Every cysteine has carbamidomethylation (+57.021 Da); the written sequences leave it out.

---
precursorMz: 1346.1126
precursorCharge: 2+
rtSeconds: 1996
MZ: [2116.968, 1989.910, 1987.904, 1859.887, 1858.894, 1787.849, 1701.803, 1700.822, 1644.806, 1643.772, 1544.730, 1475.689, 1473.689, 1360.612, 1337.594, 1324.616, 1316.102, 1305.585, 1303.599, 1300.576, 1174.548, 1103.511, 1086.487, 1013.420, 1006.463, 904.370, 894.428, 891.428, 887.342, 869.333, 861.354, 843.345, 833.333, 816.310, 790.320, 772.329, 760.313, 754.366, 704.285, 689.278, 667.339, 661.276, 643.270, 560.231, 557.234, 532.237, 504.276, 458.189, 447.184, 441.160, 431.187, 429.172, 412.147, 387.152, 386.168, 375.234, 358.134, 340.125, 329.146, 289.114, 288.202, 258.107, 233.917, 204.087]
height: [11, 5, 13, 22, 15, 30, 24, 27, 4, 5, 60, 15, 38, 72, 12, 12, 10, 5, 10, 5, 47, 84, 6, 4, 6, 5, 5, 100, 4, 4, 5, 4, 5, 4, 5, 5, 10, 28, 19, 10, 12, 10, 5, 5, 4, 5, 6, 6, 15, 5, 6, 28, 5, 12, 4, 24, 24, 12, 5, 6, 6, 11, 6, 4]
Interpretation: [Carbamyl]-TGSSAQEEASGVALGEAPDHSYESLR
Confidence in the match: 99%
Modifications: carbamylation on the N-terminus | Elemental formula: C110H171N33O46 | Precursor error: +1.9 ppm | Bond coverage: 20 of 25 | Protein: Delta(3,5)-Delta(2,4)-dienoyl-CoA isomerase, mitochondrial (ECH1, Q13011) | Order taken from the database: T1-S3, S4-A5, G11-V12, L25-R26
Marked peaks:
288.202: y2
375.234: y3
504.276: y4
667.339: y5
754.366: y6
891.428: y7
1006.463: y8
1103.511: y9
1174.548: y10
1303.599: y11
1360.612: y12
1473.689: y13
1544.730: y14
1700.822: y16
1787.849: y17
894.428: y17++
1858.894: y18
2116.968: y20
289.114: b3
447.184: b5
704.285: b7
833.333: b8
904.370: b9
1086.487: y9-NH3
358.134: b4-H2O
429.172: b5-H2O
557.234: b6-H2O
816.310: b8-NH3
887.342: b9-NH3
1337.594: parent-NH3++
258.107: int QE
329.146: int AQE
340.125: int DHS
387.152: int QEE
458.189: int AQEE
1859.887: y18 isotope

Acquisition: Species of origin: Homo sapiens. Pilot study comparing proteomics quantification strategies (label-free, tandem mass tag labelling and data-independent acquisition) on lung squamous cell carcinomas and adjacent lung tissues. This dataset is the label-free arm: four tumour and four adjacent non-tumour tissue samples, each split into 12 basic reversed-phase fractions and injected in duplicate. Sample conditions: material: lung tissue; clinical group: lung squamous cell carcinoma tumor; method: label-free LC-MS/MS, Q Exactive, basic reversed-phase fractionation; fraction: bRPLC fraction 03. Fragment ions were generated by HCD.